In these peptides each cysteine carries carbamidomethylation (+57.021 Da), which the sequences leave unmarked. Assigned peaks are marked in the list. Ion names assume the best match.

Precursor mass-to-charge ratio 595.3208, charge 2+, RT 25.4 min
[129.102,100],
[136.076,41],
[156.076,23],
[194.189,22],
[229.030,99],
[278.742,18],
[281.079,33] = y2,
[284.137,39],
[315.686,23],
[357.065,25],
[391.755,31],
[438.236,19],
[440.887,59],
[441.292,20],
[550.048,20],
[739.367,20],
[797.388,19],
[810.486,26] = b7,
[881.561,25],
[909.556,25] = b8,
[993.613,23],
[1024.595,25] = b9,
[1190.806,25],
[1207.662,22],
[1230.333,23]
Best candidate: KNVRAQLVDM(ox)
Probability correct: 0.90
Could also be: none
PTMs: oxidation on M10
Calculated mass: 1188.6285 Da
Error: -1.2 ppm
Explained intensity: 14%
Bonds covered: 3 of 9
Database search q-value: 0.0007
Species: Homo sapiens
Precursor neutral mass: 1188.627 Da
Order taken from the database: K1-L7

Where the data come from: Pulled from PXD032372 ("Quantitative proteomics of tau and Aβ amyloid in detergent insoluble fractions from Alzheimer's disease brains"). Sample: Homo sapiens. Experimental condition: material: frontal cortex; clinical group: Alzheimer's disease. Digested with Lys-N. Spectra were recorded on Orbitrap Eclipse using HCD fragmentation.